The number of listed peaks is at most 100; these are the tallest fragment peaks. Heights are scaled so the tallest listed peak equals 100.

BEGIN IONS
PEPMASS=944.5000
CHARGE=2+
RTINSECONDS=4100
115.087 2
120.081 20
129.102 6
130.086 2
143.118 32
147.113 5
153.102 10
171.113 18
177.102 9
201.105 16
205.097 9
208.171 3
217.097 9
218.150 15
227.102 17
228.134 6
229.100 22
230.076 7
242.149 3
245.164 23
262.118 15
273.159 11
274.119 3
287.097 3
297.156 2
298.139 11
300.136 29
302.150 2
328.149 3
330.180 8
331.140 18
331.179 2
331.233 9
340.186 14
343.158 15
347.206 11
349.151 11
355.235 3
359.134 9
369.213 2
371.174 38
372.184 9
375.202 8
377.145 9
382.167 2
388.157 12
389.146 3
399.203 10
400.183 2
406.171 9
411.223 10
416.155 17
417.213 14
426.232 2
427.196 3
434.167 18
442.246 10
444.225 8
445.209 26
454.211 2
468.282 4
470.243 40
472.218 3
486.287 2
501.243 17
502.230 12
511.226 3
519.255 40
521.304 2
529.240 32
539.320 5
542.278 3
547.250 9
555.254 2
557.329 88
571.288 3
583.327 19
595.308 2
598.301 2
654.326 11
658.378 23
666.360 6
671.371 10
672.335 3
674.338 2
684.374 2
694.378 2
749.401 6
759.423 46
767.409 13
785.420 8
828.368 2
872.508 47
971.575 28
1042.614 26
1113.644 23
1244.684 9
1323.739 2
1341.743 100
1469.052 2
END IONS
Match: GIGN(+0.98)GFPMAAVITTPEIAK - secure, 99%
PTMs: deamidation on N4 | Elemental formula: C85H138N20O26S | Mass error: +2.3 ppm | Share of listed intensity explained: 69% | Backbone bonds with an ion: 16 of 18 | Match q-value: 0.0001 | From protein: Alanine--glyoxylate aminotransferase 2, mitochondrial (AGXT2, Q9BYV1) | Organism: Homo sapiens | Stretches of unproven order: G1-I2, P15-E16
Peak assignments: 147.11: y1, 218.15: y2, 331.23: y3, 557.33: y5, 658.38: y6, 759.42: y7, 872.51: y8, 971.58: y9, 486.29: y9²⁺, 1042.61: y10, 1113.64: y11, 1244.68: y12, 1341.74: y13, 671.37: y13²⁺, 171.11: b2, 228.13: b3, 343.16: b4, 400.18: b5, 547.25: b6, 129.10: y1-H2O, 130.09: y1-NH3, 539.32: y5-H2O, 1323.74: y13-H2O, 153.10: b2-H2O, 382.17: b5-H2O, 529.24: b6-H2O, 828.37: b9-H2O, 143.12: a2, 519.26: a6, 177.10: int(GF-CO), 201.11: int(PM-CO), 205.10: int(GF), 227.10: int(PE), 229.10: int(PM), 230.08: int(GN(+0.98)G), 242.15: int(AAV), 274.12: int(MAA), 300.14: int(PMA), 302.15: int(GFP), 328.15: int(TPE), 340.19: int(PEI), 355.24: int(AAVI), 371.17: int(PMAA), 377.15: int(GN(+0.98)GF), 411.22: int(PEIA), 470.24: int(PMAAV), 583.33: int(PMAAVI), 120.08: immonium F

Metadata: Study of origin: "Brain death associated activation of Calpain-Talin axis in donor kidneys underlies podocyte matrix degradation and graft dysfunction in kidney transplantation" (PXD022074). Derived from Homo sapiens. Conditions of this sample: run type: fraction series; material: kidney cortex biopsy, pooled; fraction: gel slice 13. The proteins underwent trypsin digestion. For these measurements the instrument was Q Exactive HF.